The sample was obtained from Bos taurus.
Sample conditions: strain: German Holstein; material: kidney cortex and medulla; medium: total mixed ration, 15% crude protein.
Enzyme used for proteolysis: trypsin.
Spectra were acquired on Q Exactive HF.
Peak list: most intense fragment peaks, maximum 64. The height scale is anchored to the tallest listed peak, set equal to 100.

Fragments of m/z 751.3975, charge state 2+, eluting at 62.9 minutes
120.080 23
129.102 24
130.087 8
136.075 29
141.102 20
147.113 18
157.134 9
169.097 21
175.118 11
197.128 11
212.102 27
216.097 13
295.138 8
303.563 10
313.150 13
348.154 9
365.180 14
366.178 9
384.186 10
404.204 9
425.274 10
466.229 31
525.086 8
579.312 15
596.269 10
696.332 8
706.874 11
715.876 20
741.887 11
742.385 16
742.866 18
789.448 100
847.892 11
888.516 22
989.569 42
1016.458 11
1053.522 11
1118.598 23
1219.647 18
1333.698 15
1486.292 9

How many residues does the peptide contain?
Number of residues: 13.

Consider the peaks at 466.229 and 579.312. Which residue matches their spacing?
The separation is 113.083, consistent with leucine or isoleucine (L/I) at residue mass 113.084.

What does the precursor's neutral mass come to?
Computed: 1500.780 Da. Method: (m/z − 1.00728) × 2.

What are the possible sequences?
APNTETVPLLTW(+31.99)K
Match confidence: 0.90

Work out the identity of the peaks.
  147.113 y1
  365.180 y2
  466.229 y3
  579.312 y4
  789.448 y6
  888.516 y7
  989.569 y8
  1118.598 y9
  1219.647 y10
  1333.698 y11
  715.876 y12²⁺
  169.097 b2
  384.186 b4
  129.102 y1-H2O
  130.087 y1-NH3
  348.154 y2-NH3
  706.874 y12-H2O²⁺
  366.178 b4-H2O
  596.269 b6-H2O
  141.102 a2
  742.385 parent-H2O²⁺
  197.128 internal-VP
  212.102 internal-PN
  216.097 internal-NT
  295.138 internal-PNT-H2O
  313.150 internal-PNT
  425.274 internal-PLLT

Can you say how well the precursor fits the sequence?
A theoretical m/z of 751.3985 puts the error at -1.3 ppm.

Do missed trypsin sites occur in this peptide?
None.